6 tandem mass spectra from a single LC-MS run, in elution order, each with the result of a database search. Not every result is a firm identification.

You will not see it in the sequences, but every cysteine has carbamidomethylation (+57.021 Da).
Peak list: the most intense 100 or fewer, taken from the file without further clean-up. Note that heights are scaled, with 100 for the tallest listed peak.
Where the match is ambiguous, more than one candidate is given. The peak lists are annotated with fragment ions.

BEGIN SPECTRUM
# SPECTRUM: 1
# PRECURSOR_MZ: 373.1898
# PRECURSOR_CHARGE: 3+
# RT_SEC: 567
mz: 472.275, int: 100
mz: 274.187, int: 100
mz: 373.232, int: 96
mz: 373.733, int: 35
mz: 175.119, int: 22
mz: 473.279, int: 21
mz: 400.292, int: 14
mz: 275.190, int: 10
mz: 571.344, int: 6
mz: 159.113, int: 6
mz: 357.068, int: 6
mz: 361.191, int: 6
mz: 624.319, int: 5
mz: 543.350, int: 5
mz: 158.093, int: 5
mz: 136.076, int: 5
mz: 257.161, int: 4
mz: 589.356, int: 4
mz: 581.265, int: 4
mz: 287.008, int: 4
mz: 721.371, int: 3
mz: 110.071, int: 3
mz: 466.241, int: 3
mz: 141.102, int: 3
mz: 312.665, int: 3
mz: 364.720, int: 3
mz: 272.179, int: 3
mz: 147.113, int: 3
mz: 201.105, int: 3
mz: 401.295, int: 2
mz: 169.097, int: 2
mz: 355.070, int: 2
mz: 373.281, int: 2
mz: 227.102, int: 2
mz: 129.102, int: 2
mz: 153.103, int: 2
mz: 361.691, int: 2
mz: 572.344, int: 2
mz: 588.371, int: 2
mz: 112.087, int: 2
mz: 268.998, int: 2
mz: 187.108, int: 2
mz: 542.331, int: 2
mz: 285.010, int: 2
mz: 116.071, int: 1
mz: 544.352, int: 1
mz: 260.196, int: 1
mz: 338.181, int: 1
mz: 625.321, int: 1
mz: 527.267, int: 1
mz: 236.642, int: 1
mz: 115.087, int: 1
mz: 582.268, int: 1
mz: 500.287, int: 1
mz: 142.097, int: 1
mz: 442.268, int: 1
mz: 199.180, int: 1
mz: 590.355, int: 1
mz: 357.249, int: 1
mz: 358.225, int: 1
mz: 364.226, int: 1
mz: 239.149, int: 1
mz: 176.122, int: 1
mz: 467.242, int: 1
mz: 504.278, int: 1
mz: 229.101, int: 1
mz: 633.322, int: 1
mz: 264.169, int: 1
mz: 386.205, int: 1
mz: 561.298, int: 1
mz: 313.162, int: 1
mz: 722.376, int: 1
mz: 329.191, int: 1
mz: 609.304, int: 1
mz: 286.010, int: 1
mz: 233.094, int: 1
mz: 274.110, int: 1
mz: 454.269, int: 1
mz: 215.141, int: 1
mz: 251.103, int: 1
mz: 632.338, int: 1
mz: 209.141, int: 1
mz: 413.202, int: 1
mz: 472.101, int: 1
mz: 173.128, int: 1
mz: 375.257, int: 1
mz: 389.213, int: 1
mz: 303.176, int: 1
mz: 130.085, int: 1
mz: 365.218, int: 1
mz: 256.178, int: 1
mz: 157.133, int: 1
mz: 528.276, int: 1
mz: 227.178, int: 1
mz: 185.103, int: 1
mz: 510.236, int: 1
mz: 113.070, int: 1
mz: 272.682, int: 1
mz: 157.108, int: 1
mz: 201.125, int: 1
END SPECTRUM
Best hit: no confident match

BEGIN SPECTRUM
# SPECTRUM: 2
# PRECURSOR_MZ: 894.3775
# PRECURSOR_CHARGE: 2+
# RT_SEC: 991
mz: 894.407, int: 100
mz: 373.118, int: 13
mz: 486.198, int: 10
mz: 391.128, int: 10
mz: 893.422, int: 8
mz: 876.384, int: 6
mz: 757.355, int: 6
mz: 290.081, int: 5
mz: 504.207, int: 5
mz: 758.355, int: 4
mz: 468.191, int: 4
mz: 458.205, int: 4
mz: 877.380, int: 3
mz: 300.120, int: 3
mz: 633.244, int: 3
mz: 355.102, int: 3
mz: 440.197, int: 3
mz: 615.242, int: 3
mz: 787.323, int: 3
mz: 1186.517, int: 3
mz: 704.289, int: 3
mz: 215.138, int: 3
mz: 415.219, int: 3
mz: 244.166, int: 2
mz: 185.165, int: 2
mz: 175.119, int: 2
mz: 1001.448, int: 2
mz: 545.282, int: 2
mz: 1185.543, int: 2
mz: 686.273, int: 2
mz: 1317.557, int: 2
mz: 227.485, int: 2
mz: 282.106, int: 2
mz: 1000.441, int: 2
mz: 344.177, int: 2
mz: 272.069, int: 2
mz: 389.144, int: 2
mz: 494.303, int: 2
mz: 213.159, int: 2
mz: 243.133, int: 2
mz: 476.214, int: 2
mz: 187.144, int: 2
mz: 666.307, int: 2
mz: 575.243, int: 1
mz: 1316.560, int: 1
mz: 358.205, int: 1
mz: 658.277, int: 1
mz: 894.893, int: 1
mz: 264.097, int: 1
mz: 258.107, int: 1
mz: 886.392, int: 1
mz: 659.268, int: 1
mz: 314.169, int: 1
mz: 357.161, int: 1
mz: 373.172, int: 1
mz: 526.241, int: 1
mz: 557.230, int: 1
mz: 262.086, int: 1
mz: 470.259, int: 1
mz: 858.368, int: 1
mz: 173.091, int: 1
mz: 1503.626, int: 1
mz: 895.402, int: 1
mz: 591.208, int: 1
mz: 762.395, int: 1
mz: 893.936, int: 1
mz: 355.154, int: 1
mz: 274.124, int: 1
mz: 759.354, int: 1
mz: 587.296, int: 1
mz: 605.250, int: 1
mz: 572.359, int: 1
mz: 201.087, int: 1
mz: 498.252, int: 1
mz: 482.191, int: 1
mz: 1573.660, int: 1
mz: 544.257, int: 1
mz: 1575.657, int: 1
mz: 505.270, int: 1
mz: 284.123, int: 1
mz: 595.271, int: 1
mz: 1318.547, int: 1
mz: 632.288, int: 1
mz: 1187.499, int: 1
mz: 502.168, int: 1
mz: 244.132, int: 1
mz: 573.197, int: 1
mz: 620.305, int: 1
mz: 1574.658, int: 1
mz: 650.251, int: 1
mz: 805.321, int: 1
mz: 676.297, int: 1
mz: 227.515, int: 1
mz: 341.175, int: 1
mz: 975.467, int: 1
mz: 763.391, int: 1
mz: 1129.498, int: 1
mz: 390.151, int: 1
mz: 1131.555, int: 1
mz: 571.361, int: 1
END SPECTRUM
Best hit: no confident match
Some peaks fit a peptide that may have been co-isolated: LVAGEMGQNEPDQGGQR/2 at m/z 893.41, with y1 175.119, b2 213.159, b5 470.259, y5 545.282, y7 757.355, y9 1000.441, y12 1316.560, y15 1573.660

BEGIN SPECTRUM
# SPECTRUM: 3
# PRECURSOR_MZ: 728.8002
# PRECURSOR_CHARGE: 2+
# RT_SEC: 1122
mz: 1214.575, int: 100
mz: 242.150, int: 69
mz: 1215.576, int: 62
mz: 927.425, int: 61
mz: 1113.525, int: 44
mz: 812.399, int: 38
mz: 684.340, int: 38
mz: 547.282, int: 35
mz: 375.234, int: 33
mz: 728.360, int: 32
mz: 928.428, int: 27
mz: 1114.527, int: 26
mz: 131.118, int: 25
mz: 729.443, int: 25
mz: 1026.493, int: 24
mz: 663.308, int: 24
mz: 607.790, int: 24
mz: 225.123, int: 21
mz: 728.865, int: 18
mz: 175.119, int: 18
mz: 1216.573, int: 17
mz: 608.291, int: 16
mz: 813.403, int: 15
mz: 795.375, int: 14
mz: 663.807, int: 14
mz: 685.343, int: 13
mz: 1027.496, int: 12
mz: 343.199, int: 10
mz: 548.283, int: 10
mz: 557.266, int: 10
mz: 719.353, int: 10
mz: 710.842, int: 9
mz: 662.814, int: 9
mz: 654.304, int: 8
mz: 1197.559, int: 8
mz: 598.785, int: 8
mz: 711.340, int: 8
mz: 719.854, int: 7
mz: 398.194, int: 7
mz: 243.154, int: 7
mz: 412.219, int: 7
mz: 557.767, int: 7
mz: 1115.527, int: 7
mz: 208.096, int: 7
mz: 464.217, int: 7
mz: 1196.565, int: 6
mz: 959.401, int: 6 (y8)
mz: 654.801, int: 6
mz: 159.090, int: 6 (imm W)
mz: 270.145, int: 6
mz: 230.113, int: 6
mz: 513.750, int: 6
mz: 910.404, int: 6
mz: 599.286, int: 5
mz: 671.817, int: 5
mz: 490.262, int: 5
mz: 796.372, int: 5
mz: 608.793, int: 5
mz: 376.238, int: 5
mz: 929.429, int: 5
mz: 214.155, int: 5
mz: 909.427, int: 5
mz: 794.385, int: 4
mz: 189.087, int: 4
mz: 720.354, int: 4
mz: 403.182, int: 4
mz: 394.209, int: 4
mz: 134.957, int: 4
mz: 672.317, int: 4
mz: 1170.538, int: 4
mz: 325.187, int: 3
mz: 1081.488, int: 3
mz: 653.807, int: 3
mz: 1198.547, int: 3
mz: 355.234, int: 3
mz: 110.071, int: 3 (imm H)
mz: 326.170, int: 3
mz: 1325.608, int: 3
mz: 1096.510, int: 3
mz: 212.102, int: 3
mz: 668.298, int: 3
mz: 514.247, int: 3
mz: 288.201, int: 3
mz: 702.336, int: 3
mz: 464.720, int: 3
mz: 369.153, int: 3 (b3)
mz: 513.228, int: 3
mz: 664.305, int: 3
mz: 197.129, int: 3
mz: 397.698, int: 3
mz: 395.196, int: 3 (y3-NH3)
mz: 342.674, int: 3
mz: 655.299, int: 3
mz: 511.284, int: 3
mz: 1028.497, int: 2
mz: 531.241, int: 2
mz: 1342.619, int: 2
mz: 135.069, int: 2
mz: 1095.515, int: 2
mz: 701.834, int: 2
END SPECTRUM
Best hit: [Gln->pyro-Glu]-QAWESEEDSQHK
How sure: fairly high
Mods: cyclisation to pyroglutamate on the N-terminus | Precursor error: -3.0 ppm | From protein: Repetin (RPTN, A0A3Q1M4I0)

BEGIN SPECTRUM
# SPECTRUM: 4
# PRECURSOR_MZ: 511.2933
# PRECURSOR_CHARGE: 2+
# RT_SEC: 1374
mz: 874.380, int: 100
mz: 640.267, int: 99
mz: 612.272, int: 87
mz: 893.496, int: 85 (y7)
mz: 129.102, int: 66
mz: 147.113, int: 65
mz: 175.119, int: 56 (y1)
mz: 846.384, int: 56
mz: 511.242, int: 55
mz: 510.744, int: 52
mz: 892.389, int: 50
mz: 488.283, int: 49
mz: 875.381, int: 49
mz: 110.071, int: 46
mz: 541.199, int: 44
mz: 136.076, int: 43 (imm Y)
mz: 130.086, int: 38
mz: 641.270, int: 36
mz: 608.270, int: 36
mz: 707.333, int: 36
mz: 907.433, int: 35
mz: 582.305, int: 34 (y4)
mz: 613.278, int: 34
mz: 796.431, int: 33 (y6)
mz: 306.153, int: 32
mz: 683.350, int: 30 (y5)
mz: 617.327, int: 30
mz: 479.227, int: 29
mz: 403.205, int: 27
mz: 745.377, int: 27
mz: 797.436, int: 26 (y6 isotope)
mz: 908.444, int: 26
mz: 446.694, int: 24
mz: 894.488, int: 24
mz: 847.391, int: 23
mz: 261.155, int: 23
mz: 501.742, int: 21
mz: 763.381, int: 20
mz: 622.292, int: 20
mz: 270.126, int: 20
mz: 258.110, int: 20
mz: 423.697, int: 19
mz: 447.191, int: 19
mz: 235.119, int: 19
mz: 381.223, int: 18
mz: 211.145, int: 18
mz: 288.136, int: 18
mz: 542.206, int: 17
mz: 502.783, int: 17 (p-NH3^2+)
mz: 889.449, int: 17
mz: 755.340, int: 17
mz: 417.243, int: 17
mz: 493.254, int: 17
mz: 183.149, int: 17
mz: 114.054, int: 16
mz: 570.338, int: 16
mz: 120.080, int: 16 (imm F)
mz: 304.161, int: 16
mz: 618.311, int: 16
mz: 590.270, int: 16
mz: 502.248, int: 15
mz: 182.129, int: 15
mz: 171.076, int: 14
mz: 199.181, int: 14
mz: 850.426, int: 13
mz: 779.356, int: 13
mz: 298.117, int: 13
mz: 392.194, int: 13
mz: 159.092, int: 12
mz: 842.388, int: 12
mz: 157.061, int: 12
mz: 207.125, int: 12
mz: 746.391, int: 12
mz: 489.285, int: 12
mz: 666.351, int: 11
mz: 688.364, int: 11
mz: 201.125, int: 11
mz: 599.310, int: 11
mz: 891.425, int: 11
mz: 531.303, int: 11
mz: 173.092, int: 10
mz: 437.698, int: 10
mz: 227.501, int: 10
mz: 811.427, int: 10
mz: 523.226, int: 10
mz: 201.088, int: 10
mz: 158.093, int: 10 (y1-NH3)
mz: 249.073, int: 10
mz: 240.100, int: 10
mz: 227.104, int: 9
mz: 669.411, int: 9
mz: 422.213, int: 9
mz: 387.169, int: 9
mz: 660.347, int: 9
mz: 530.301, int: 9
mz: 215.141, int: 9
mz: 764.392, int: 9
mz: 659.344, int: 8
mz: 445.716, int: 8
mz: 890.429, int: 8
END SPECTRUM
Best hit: KPLTPYFR
How sure: fairly high
Mods: none | Precursor error: -3.5 ppm
Looks chimeric with: EWVESMGGK/2 at m/z 511.73, with y1 147.113, y3 261.155, y4 392.194, y5 479.227, y6 608.270

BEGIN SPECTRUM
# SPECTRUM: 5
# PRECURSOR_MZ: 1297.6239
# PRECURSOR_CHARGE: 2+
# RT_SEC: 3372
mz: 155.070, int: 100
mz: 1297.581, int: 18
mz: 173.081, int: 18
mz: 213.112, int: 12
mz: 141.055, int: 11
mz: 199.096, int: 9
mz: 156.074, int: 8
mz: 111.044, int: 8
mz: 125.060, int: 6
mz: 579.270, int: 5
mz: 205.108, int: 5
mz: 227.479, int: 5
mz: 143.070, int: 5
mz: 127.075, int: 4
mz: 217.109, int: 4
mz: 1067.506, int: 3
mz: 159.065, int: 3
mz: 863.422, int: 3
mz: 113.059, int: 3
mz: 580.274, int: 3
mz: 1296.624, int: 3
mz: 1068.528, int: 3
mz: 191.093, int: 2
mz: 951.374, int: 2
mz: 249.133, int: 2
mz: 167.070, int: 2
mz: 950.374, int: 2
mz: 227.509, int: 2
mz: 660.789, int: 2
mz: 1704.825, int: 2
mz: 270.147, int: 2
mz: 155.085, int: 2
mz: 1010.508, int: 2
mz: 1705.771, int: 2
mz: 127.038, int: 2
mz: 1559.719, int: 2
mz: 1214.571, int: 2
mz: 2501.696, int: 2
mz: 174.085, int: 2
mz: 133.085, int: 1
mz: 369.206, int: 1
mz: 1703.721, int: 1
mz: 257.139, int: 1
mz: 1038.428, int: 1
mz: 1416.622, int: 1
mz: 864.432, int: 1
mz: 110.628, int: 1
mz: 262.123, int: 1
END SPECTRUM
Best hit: no peptide assigned

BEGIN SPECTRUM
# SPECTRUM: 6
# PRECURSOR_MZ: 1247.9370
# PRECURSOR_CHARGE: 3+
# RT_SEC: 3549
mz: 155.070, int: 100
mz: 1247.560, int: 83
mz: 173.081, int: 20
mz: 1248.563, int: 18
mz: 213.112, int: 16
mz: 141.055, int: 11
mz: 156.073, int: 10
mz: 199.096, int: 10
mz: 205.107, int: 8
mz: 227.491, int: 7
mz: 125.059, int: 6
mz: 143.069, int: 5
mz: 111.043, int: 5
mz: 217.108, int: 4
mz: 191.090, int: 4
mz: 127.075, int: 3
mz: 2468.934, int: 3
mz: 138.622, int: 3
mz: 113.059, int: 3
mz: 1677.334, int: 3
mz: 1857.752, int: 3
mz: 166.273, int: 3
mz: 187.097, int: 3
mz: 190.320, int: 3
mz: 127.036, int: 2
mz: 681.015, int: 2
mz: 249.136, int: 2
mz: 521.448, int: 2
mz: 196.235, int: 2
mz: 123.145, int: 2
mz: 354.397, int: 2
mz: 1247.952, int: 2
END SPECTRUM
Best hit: none found

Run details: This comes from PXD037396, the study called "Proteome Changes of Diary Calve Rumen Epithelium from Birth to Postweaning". This sample is of Bos taurus origin. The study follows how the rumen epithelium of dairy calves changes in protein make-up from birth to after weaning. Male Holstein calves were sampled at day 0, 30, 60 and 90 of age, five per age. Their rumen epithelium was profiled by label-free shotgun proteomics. Sample details: strain: Holstein; material: rumen epithelium. The protein sample was treated with trypsin for digestion. Recorded with HCD fragmentation (instrument: Q Exactive HF).